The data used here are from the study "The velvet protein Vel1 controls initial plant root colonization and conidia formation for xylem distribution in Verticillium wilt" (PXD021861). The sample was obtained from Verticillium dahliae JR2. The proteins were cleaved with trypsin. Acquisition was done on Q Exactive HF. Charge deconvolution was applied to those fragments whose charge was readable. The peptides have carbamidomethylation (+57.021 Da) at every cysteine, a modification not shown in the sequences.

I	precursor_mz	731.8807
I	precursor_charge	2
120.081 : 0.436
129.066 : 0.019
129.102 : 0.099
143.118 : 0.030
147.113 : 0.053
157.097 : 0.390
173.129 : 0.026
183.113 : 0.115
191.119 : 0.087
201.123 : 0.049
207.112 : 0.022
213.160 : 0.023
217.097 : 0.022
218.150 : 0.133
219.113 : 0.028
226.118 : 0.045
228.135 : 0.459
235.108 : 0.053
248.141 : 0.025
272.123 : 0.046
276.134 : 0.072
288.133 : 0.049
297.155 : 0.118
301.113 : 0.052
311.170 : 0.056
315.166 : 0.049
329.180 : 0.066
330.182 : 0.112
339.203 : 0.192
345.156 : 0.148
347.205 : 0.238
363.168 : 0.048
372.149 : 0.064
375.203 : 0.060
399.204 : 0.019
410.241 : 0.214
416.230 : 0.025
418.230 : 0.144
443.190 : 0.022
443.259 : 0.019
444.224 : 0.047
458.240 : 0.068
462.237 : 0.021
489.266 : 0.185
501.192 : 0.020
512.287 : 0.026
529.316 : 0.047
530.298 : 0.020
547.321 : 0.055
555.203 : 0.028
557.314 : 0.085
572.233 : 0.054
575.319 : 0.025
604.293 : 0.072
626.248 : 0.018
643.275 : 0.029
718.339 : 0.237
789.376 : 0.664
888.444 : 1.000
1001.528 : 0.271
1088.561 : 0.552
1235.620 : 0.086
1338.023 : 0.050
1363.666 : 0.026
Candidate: VGAFSIVANDAAEAK
ID confidence: 99%
Not ruled out: none found
Modified residues: none
Calculated mass: 1461.7464 Da
Cleavages seen: 12 of 14
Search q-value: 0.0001
Observed mass: 1461.747 Da
Order not shown by the fragments: V1-G2, A12-E13
Marked peaks:
ion	m/z
y1	147.11
y2	218.15
y4	418.23
y5	489.27
y6	604.29
y7	718.34
y8	789.38
y9	888.44
y10	1001.53
y11	1088.56
y12	1235.62
b2	157.10
b3	228.14
b4	375.20
b5	462.24
b6	575.32
y2-NH3	201.12
y3-H2O	329.18
b5-H2O	444.22
b6-H2O	557.31
a2	129.10
a6	547.32
internal GA	129.07
internal AF-CO	191.12
internal FS-CO	207.11
internal IV	213.16
internal FS-H2O	217.10
internal AF	219.11
internal FS	235.11
internal AAE	272.12
internal GAF	276.13
internal AND	301.11
internal GAFS	363.17
internal ANDA	372.15
Imm-F	120.08